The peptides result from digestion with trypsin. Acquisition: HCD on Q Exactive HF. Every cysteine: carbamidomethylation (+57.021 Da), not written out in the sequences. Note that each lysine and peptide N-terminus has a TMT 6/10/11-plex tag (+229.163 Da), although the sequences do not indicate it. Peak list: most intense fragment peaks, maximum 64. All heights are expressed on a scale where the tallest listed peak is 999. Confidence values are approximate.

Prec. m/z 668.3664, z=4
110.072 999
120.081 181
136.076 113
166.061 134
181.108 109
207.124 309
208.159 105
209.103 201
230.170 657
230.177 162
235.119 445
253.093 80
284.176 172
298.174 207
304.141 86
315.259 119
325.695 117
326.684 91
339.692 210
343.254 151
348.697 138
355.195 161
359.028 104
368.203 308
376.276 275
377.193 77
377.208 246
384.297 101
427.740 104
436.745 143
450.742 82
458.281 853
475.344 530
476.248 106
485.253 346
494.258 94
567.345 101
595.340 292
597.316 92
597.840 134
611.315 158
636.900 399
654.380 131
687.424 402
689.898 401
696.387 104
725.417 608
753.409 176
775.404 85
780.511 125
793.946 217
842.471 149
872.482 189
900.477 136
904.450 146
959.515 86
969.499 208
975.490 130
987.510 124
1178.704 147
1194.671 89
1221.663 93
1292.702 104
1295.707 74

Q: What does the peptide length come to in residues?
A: 20 residues long.

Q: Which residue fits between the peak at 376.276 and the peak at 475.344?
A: Peak-to-peak difference 99.068; matches valine (V), residue mass 99.068.

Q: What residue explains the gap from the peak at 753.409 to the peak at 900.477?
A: The spacing comes out at 147.068. That corresponds to phenylalanine (F), residue mass 147.068.

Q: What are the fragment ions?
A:
- y1, 376.28
- y2, 475.34
- y4, 687.42
- y8, 1194.67
- y8²⁺, 597.84
- y9²⁺, 654.38
- y10²⁺, 689.90
- y11²⁺, 725.42
- y12²⁺, 793.95
- y13²⁺, 842.47
- y15²⁺, 959.52
- b1, 343.25
- b2, 458.28
- b3, 595.34
- b3²⁺, 298.17
- b4, 696.39
- b4²⁺, 348.70
- b5, 753.41
- b5²⁺, 377.21
- b6, 900.48
- b6²⁺, 450.74
- b7, 987.51
- b7²⁺, 494.26
- b9²⁺, 611.32
- b4-H2O²⁺, 339.69
- b5-H2O²⁺, 368.20
- b7-H2O, 969.50
- b7-H2O²⁺, 485.25
- a1, 315.26
- a3, 567.35
- a6, 872.48
- internal HA-CO, 181.11
- internal PH-CO, 207.12
- internal HA, 209.10
- internal PH, 235.12
- internal DH, 253.09
- internal PHAA, 377.19
- immonium H, 110.07
- immonium F, 120.08
- immonium Y, 136.08
- intact tag, 230.17

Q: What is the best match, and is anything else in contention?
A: IDHTGFSPHAAIYSTRPDVK [0.99]

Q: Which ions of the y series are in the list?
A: y1, y2, y4, y8, y9, y10, y11, y12, y13 and y15.

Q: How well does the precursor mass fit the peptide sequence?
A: We calculate m/z 668.3656, so the error is +1.3 ppm.

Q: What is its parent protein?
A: Gamma-adducin (ADD3, Q9UEY8), residues 208 to 227.